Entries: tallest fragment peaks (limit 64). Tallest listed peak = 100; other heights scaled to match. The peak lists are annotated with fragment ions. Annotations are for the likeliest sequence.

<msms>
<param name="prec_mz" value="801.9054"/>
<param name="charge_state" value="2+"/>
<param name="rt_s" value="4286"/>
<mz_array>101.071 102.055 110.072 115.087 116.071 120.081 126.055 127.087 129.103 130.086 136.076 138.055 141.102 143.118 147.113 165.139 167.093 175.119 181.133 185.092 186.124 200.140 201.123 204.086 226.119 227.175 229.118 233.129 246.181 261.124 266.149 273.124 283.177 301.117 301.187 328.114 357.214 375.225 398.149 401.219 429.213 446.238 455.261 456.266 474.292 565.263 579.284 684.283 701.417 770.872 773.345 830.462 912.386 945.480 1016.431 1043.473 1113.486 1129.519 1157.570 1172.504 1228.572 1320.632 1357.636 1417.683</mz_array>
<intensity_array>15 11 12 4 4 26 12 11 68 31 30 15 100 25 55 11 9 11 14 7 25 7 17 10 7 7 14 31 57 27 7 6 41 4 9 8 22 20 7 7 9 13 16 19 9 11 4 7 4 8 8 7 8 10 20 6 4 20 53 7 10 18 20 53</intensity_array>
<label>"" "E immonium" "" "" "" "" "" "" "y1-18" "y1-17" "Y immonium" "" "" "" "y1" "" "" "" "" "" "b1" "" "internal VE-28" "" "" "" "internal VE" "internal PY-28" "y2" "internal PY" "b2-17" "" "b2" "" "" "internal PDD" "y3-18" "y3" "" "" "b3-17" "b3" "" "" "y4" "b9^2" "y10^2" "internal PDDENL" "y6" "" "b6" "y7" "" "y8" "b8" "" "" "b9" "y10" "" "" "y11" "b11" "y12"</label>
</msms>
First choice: [Carbamidomethyl]-KPYPDDENLVEVK 80%; else K[Carbamidomethyl]PYPDDENLVEVK 10%
The doubt is over which residue is modified.
Precursor neutral mass: 1601.796 Da

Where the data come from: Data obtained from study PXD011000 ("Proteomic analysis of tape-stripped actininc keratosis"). The sample was taken from Homo sapiens. The study evaluates tape stripping of the stratum corneum as a non-invasive way to profile the skin proteome in actinic keratosis. Tape strips from lesional and normal skin of five patients were analysed by label-free LC-MS/MS, each in two technical replicate injections. The sample: material: skin stratum corneum (tape strip); clinical group: actinic keratosis lesion. Cleaved with trypsin. Instrument = Q Exactive; fragmentation = HCD.